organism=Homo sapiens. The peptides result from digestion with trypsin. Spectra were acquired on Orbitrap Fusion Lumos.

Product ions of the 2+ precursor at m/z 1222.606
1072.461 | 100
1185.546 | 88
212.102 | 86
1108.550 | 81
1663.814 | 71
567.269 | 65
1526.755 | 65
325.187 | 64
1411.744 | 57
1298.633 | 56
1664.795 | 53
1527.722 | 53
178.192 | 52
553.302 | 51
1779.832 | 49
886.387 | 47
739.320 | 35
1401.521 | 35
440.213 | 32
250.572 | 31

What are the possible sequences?
1) DIPNILDHDLIIWFGDMNFR (99%)

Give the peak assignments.
212.102 PN internal | 325.187 IPN internal | 440.213 b4 | 553.302 b5 | 567.269 y4 | 739.320 y6 | 886.387 y7 | 1072.461 y8 | 1108.550 y18 2+ | 1185.546 y9 | 1298.633 y10 | 1526.755 y12 | 1663.814 y13

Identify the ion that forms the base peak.
That's y8 at m/z 1072.461, in other words the last 8 residues (WFGDMNFR), charge 1+.

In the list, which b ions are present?
b4 and b5.